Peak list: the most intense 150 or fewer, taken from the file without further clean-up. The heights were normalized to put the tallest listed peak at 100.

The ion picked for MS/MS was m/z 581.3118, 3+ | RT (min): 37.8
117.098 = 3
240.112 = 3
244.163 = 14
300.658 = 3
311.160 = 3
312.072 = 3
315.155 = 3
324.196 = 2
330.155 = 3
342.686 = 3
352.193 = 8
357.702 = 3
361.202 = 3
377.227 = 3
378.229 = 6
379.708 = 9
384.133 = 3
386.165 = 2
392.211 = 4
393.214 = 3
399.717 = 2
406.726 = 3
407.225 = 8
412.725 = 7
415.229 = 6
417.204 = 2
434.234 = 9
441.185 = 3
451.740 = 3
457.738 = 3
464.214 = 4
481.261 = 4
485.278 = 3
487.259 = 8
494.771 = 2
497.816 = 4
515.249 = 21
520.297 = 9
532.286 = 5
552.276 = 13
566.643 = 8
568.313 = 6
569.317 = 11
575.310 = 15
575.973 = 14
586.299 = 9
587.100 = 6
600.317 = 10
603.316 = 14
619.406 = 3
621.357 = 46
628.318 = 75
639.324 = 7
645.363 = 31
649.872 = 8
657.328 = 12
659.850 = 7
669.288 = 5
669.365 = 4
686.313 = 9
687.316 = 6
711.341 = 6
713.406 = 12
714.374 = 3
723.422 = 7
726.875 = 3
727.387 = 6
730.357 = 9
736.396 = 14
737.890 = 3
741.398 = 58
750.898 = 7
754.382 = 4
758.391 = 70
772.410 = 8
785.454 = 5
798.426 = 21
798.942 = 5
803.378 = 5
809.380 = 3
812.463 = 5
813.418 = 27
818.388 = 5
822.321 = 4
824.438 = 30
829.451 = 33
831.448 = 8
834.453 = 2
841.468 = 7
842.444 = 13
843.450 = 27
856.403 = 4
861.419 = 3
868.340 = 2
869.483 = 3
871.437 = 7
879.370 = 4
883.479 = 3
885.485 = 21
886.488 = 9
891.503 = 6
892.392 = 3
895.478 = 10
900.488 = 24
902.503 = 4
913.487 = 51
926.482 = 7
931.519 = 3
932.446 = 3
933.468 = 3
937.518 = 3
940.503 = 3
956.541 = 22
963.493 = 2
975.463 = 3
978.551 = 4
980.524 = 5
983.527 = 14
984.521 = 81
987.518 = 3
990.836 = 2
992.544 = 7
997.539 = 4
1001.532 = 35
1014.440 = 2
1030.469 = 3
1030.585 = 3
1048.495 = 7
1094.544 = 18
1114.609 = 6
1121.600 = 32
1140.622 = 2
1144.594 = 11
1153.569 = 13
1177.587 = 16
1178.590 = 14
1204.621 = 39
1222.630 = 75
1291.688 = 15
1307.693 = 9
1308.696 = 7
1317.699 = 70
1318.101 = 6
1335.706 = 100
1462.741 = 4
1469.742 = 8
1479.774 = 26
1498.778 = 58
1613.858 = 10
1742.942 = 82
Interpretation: GDRWILTAAHTLYPK
Estimated probability: 0.75
Alternatives: GDRWILTAAHTIYPK - 0.25
Leucine and isoleucine cannot be told apart here.
Matched peaks for the leading candidate: 244.163 y2, 352.193 internal-HTL, 379.708 y6^2, 406.726 y7-NH3^2, 407.225 y3, 412.725 b7-H2O^2, 415.229 y7^2, 520.297 y4, 552.276 b10-H2O^2, 575.310 p-H2O^3, 600.317 a5, 603.316 b11-NH3^2, 621.357 y5, 628.318 b5, 659.850 b12-NH3^2, 713.406 a6, 741.398 b6, 785.454 y13^2, 798.426 b14^2, 824.438 b7-H2O, 829.451 y7, 834.453 y14-NH3^2, 842.444 b7, 883.479 y8-NH3, 885.485 a8, 886.488 a8 isotope, 895.478 b8-H2O, 900.488 y8, 913.487 b8, 983.527 y9-H2O, 984.521 b9, 1001.532 y9, 1114.609 y10, 1121.600 b10, 1204.621 b11-H2O, 1222.630 b11, 1317.699 b12-H2O, 1335.706 b12, 1498.778 b13

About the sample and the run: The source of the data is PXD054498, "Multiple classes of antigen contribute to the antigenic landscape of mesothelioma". This sample is of Homo sapiens origin. Sample details: material: pleural effusion cells; clinical group: epithelioid malignant pleural mesothelioma; extract: HLA class I peptides (W6/32 immunoprecipitation). Measurement was carried out with no protease digestion. What were the spectra measured on? Bruker Daltonics timsTOF series.